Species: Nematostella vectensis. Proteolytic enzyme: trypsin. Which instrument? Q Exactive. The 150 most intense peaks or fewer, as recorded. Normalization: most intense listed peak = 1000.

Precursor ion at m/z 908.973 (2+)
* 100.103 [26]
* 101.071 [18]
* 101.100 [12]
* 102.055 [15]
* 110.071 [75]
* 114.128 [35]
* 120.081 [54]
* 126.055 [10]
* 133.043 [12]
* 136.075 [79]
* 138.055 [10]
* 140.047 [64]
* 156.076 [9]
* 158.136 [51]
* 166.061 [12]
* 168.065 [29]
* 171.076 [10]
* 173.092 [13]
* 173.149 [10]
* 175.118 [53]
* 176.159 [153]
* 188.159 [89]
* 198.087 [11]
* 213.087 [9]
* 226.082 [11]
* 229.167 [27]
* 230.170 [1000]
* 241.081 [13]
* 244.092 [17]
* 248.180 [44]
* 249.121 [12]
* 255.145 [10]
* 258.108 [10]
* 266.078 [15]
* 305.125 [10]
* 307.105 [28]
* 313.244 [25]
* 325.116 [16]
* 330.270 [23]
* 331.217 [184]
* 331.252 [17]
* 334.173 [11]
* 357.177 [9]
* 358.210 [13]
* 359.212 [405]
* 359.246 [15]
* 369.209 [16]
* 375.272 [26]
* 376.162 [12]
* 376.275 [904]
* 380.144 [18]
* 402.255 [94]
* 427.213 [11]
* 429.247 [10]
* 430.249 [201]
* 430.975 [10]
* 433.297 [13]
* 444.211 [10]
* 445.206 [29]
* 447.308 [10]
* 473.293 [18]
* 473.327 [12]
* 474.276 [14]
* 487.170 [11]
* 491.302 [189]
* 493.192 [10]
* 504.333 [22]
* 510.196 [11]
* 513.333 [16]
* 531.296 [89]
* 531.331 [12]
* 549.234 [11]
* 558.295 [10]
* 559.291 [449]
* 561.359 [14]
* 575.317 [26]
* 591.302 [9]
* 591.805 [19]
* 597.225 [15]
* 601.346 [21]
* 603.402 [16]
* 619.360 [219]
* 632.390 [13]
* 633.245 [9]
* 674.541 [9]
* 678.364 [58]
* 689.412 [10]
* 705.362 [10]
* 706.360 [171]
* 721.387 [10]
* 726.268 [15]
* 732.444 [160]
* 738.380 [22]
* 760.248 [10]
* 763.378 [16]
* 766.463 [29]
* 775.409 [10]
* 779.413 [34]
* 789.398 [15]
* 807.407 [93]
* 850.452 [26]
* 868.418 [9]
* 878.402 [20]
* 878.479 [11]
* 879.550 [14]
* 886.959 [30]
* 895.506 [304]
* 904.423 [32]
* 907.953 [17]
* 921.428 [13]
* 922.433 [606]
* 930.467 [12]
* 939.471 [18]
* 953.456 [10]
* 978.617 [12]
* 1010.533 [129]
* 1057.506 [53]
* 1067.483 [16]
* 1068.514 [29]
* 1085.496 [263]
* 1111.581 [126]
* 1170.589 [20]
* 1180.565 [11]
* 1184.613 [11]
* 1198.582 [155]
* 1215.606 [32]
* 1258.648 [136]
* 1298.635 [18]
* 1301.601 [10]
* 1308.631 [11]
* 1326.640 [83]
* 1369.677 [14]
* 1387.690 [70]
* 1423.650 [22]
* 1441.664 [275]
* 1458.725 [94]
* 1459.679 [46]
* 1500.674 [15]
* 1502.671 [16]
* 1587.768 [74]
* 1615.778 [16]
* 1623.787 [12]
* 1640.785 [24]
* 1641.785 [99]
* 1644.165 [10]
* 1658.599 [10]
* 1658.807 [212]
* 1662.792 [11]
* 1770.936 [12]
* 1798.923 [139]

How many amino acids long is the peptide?
Its length is 11 residues.

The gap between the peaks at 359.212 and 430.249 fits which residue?
The residue mass of alanine (A) is 71.037, which matches the gap of 71.037.

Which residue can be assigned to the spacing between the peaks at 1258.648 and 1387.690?
gap=129.042; residue=glutamate (E); residue mass=129.043

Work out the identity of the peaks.
y1 +K[TMT6plex] 376.275 | y2 +D 491.302 | y3 +Q 619.360 | y4 +L 732.444 | y5 +Y 895.506 | y6 +D 1010.533 | y7 +T 1111.581 | y8 +F 1258.648 | y9 +E 1387.690 | y10 +A 1458.725 | b1 +[TMT6plex]-E 359.212 | b2 +A 430.249 | b3 +E 559.291 | b4 +F 706.360 | b5 +T 807.407 | b6 +D 922.433 | b7 +Y 1085.496 | b8 +L 1198.582 | b9 +Q 1326.640 | b10 +D 1441.664 | y1-NH3 359.246 | y2-H2O 473.293 | y2-NH3 474.276 | y3-H2O 601.346 | y5-NH3 878.479 | y9-H2O 1369.677 | b5-H2O 789.398 | b6-H2O 904.423 | b7-H2O 1067.483 | b8-H2O 1180.565 | b9-H2O 1308.631 | b10-H2O 1423.650 | a1 331.217 | a2 402.255 | a3 531.296 | a4 678.364 | a5 779.413 | a7 1057.506 | a8 1170.589 | a9 1298.635 | internal-QD 244.092 | internal-FT 249.121 | internal-LQD 357.177 | internal-TDY 380.144 | internal-EFTD 493.192 | Imm-Q 101.071 | Imm-E 102.055 | Imm-F 120.081 | Imm-Y 136.075 | whole tag 230.170

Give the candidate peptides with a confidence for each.
[TMT6plex]-EAEFTDYLQDK[TMT6plex]
Certainty: almost certain, 99%